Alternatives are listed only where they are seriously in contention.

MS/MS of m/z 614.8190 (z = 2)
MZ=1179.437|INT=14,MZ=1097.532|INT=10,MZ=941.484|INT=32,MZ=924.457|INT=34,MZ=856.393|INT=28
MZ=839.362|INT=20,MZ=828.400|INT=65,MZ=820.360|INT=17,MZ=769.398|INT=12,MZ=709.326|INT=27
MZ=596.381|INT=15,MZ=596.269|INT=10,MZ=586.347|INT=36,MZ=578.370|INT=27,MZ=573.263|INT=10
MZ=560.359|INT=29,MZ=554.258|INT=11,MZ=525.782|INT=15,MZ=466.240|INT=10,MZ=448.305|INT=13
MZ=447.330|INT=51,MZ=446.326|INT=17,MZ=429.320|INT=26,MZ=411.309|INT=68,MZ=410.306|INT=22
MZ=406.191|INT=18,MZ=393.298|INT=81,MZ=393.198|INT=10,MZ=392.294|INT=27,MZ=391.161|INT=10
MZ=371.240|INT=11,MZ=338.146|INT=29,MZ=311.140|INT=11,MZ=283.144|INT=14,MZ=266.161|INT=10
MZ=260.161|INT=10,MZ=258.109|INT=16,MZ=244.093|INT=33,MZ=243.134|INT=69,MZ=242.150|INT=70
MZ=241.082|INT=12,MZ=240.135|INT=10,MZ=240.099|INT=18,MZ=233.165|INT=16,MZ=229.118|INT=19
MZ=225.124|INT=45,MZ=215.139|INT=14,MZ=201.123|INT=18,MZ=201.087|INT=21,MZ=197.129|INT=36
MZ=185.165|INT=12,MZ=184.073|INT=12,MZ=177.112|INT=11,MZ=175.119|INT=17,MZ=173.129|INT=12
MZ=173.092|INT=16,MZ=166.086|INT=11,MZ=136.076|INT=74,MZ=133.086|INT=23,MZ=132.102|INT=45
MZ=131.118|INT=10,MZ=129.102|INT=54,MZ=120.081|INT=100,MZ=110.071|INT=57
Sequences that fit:
1. AEHKDQFLQL: 99%
Modified residues: none; Monoisotopic mass: 1227.6248 Da; Backbone bonds with an ion: 7 of 9; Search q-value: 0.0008; From protein: GDH/6PGL endoplasmic bifunctional protein (H6PD, O95479); Protein positions: 96-105; Organism: Homo sapiens; Measured neutral mass: 1227.623 Da; Residues whose order the peaks leave open: A1-E2, D5-Q6
Peaks accounted for: 120.081 imm F | 242.150 y2-H2O | 243.134 y2-NH3 | 828.400 a7 | 110.071 imm H | 132.102 y1 | 338.146 b3 | 856.393 b7 | 709.326 b6 | 201.087 b2 | 839.362 b7-NH3 | 173.092 a2 | 391.161 int(DQF) | 260.161 y2 | 1097.532 b9 | 466.240 b4

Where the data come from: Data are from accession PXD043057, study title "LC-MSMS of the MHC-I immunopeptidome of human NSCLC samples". Sample: Homo sapiens. Experimental condition: material: lung tumor tissue; clinical group: non-small cell lung carcinoma; extract: MHC class I immunoprecipitation (W6/32), eluted peptides. Digestion: none; peptides measured without protease treatment. Run on orbitrap.